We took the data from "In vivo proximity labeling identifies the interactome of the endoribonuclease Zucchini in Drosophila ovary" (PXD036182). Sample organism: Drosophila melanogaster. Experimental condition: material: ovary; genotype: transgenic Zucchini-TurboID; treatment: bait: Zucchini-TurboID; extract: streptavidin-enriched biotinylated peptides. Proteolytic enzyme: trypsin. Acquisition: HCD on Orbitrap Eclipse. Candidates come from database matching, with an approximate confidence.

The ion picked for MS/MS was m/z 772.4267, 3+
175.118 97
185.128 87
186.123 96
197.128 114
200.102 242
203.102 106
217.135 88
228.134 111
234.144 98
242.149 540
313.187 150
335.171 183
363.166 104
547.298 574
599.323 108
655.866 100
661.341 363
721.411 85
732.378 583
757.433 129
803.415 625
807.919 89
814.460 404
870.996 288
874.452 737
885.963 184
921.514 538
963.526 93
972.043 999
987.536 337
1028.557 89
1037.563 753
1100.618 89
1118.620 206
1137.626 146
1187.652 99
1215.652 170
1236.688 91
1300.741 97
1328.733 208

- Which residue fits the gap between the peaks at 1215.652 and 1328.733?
  The peaks are 113.081 apart, matching leucine or isoleucine (L/I) with residue mass 113.084.

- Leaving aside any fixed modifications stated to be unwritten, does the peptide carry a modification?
  No, there is none to report.

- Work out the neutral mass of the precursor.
  A neutral mass of 2314.258 Da follows from (m/z − 1.00728) × 3.

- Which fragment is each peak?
  175.118: y1+; 547.298: y5+; 661.341: y6+; 732.378: y7+; 803.415: y8+; 874.452: y9+; 987.536: y10+; 1100.618: y11+; 1187.652: y12+; 757.433: y15++; 814.460: y16++; 870.996: y17++; 921.514: y18++; 972.043: y19++; 1037.563: y20++; 242.149: b3+; 1215.652: b12+; 1328.733: b13+; 721.411: b14++; 963.526: y19-NH3++; 1028.557: y20-H2O++; 599.323: b12-H2O++; 655.866: b13-H2O++; 1300.741: a13+; 185.128: internal-LA; 203.102: internal-TT; 228.134: internal-LN

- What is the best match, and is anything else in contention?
  AGIMTTLNARVSILAAANPAFGR
Chance of being right: 0.99

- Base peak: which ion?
  The annotation at m/z 972.043 is y19++, which stands for the last 19 residues (TTLNARVSILAAANPAFGR), charge 2+.